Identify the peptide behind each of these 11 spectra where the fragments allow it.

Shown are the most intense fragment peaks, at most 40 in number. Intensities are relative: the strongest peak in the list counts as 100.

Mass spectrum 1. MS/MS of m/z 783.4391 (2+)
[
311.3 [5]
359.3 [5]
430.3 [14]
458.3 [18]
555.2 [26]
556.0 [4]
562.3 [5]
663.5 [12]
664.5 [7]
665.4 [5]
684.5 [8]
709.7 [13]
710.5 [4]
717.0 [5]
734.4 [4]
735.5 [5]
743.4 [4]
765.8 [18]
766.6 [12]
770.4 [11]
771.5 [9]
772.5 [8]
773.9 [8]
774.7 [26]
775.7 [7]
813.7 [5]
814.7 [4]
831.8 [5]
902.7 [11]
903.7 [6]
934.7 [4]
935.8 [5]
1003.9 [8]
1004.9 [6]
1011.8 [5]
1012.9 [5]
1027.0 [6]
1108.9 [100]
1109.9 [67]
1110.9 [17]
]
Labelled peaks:
1011.8 y9
1108.9 y10 +P
359.3 b3 +FPN
458.3 b4 +V
430.3 a4
555.2 y10^2 or b5
774.7 prec-18^2
1109.9 y10 iso1
Peptide: FPNVPPLAVDLVER
ID confidence: 90%
Observed mass: 1564.864 Da

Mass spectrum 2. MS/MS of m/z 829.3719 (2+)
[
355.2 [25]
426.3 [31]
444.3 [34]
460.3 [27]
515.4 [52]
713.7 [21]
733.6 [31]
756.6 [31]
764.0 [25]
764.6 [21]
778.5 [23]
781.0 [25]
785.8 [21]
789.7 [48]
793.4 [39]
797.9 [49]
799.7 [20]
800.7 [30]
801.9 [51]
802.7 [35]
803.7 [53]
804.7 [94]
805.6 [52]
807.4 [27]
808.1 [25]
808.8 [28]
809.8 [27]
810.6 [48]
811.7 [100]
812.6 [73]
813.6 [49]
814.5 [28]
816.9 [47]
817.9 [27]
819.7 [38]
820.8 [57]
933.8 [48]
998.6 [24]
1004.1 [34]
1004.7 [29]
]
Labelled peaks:
460.3 y4
804.7 y8
933.8 y9 +E
1004.7 y10 +A
998.6 b11
820.8 prec-18^2
805.6 y8 iso1
Peptide: SSSM(+15.99)TGSAESGTVAVDR
ID confidence: 90%
Observed mass: 1656.729 Da

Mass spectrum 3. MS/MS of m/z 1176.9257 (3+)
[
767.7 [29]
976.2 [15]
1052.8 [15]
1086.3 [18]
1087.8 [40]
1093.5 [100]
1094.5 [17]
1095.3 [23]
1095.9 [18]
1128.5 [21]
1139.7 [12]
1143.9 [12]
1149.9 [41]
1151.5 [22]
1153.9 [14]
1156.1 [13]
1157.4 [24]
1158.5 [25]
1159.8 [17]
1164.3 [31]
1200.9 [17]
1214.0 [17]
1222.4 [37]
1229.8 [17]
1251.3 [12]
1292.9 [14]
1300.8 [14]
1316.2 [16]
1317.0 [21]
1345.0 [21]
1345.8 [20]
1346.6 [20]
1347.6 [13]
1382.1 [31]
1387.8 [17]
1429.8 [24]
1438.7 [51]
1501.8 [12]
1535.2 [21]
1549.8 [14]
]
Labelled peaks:
1087.8 y11
1200.9 y12 +L
1095.3 y22^2
1382.1 y28^2
767.7 b9
Peptide: QAGGAGLVLANSDADGGELIADPHVLPATNVDAQSGK
ID confidence: 60%
Other contenders: something else [40%]
Observed mass: 3527.755 Da

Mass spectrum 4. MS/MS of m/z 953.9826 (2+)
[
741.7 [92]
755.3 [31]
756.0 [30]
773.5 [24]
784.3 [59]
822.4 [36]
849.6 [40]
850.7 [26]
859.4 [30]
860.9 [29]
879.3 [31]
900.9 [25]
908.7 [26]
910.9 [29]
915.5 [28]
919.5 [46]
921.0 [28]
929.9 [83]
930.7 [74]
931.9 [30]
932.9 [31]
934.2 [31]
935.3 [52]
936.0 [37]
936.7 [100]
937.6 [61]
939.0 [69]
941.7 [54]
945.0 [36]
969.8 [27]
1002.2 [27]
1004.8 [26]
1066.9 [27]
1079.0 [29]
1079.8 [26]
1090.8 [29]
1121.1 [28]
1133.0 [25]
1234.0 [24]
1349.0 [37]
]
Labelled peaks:
741.7 y14^2
945.0 prec-18^2
Peptide: FYDPQAGEVLIDGVDIR
ID confidence: 90%
Observed mass: 1905.951 Da

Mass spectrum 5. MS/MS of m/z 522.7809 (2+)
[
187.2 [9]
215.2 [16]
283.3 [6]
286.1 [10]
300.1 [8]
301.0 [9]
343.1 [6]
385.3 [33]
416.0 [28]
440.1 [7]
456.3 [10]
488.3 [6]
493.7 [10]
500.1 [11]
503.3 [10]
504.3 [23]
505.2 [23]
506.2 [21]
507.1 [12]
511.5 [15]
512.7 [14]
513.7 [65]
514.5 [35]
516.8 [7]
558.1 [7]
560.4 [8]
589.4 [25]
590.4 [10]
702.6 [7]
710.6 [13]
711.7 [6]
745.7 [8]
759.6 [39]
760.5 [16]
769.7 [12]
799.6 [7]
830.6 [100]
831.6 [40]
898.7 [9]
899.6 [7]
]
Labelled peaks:
589.4 y5
702.6 y6 +I
759.6 y7 +G
830.6 y8 +A
416.0 y8^2
215.2 b2 +DV
286.1 b3 +A
343.1 b4 +G
456.3 b5 +I
799.6 b8 +DEV
898.7 b9 +V
187.2 a2
513.7 prec-18^2
590.4 y5 iso1
760.5 y7 iso1
831.6 y8 iso1
Peptide: DVAGIDEVVK
ID confidence: 99%
Observed mass: 1043.547 Da

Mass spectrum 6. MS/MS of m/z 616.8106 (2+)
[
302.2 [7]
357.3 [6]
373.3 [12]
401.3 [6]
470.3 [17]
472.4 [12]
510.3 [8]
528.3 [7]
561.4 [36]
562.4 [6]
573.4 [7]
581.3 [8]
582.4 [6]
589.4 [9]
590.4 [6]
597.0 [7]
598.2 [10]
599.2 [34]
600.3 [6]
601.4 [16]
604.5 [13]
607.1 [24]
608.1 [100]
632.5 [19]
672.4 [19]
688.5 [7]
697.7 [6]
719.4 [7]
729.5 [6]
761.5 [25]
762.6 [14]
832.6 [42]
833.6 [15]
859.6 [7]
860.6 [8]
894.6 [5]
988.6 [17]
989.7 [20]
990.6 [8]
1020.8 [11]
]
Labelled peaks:
561.4 y5
632.5 y6 +A
761.5 y7 +E
832.6 y8 +A
302.2 b3 +VSD
401.3 b4 +V
472.4 b5 +A
601.4 b6 +E
672.4 b7 +A
729.5 b8 +G
373.3 a4
573.4 a6
608.1 prec-18^2
562.4 y5 iso1
762.6 y7 iso1
833.6 y8 iso1
Peptide: VSDVAEAGSELR
ID confidence: 99%
Observed mass: 1231.607 Da

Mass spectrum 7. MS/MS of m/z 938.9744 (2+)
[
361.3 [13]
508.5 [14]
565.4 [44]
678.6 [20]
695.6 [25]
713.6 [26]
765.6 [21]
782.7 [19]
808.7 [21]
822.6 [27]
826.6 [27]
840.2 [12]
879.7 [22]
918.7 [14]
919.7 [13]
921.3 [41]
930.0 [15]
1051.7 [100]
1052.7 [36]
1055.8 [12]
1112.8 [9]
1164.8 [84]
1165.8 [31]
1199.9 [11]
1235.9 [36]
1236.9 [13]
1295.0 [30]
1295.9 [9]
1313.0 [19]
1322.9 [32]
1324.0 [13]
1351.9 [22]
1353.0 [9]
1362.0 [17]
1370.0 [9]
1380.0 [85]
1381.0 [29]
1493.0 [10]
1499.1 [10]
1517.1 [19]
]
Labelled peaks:
361.3 y3 +GER
508.5 y4 +F
565.4 y5 +G
678.6 y6 +L
765.6 y7 +S
822.6 y8 +G
879.7 y9 +G
1051.7 y11 +DG
1164.8 y12 +I
1235.9 y13 +A
1322.9 y14 +S
1380.0 y15 +G
1493.0 y16 +L
782.7 y17^2 +A
840.2 y18^2 +D
713.6 b8
826.6 b9 +I
1055.8 b12 +DGG
1112.8 b13 +G
1199.9 b14 +S
1313.0 b15 +L
1370.0 b16 +G
1517.1 b17 +F
918.7 y10-18
1362.0 y15-18
695.6 b8-18
808.7 b9-18
1295.0 b15-18
1351.9 b16-18
1499.1 b17-18
930.0 prec-18^2
1052.7 y11 iso1
1165.8 y12 iso1
1236.9 y13 iso1
1295.9 b15-18 iso1
1324.0 y14 iso1
1353.0 b16-18 iso1
1381.0 y15 iso1
Peptide: VVDALGSAIDGGGSLGFGER
ID confidence: 99%
Observed mass: 1875.934 Da

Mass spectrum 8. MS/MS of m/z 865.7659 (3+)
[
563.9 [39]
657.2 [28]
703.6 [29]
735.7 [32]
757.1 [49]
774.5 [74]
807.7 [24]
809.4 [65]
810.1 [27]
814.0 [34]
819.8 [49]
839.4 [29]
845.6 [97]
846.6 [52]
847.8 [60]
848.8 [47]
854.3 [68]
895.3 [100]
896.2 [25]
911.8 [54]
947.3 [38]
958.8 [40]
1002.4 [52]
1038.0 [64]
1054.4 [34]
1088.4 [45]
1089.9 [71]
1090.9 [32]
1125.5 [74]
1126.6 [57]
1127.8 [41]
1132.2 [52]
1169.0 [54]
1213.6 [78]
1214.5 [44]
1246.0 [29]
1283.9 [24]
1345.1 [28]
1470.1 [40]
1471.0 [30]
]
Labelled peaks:
703.6 y7
774.5 y8 +A
845.6 y9 +A
958.8 y10 +I
563.9 y12^2 +PA
657.2 y13^2 +W
1283.9 b11
735.7 b12^2 +W
819.8 b14^2 +PA
911.8 b16^2 +IA
947.3 b17^2 +A
1089.9 b20^2 +DVA
1125.5 b21^2 +A
1054.4 y20^2 or b19^2
846.6 y9 iso1
Peptide: FIDIDNIHTDVWPAIAADVAAGDR
ID confidence: 90%
Observed mass: 2594.276 Da

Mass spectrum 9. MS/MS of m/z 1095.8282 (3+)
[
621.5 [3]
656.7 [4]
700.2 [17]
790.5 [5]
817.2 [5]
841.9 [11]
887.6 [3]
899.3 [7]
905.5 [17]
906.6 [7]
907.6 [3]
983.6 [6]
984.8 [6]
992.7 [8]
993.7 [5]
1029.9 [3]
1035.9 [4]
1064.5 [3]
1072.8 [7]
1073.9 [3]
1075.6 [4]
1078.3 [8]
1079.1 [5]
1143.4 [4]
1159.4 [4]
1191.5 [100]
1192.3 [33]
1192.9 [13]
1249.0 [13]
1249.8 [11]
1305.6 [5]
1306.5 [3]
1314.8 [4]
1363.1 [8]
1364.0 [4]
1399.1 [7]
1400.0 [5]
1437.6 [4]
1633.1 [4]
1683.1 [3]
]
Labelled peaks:
992.7 y8
700.2 y12^2
841.9 y15^2 +PAD
899.3 y16^2 +D
1029.9 y18^2 +NF
1191.5 y21^2 +PPE
1249.0 y22^2 +D
790.5 b7
905.5 b8 +D
1314.8 a12
906.6 b8 iso1
993.7 y8 iso1
Peptide: GEVEFDLDPPENFDPADPHGDPIAFIEM(+15.99)R
ID confidence: 90%
Observed mass: 3284.463 Da

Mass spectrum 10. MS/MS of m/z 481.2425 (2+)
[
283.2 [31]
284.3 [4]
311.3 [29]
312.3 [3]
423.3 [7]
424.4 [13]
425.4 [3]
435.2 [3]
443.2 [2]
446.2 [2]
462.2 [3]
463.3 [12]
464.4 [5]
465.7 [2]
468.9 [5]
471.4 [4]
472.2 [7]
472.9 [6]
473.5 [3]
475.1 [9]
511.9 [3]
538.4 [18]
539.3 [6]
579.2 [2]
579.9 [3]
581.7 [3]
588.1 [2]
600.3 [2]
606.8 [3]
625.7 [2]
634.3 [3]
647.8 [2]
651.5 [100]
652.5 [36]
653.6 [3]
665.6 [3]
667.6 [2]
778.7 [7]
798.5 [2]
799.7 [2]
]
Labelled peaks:
423.3 y3 +FTR
538.4 y4 +D
651.5 y5 +L
798.5 y6 +F
311.3 b2 +YF
424.4 b3 +L
539.3 b4 +D
283.2 a2
425.4 b3 iso1
652.5 y5 iso1
Peptide: YFLDFTR
ID confidence: 99%
Observed mass: 960.470 Da

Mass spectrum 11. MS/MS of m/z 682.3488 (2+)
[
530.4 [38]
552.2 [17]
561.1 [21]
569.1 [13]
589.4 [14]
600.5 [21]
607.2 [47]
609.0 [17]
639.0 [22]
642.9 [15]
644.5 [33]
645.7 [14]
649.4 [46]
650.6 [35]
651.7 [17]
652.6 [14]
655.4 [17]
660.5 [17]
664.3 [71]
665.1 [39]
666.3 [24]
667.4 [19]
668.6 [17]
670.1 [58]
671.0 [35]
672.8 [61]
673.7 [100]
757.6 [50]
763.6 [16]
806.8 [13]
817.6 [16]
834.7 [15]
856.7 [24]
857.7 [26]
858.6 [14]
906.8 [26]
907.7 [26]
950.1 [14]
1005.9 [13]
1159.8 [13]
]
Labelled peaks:
530.4 y5
644.5 y6 +N
757.6 y7 +L
856.7 y8 +V
609.0 y12^2
607.2 b6
589.4 b6-18
817.6 b8-17
673.7 prec-18^2
Peptide: FSDGTVLNPANTK
ID confidence: 90%
Observed mass: 1362.683 Da

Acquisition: Organism: Selaginella moellendorffii. The protein sample was treated with trypsin for digestion. The data come from Orbitrap Fusion Lumos. Low-resolution MS/MS; allow 0.5 m/z on fragment masses.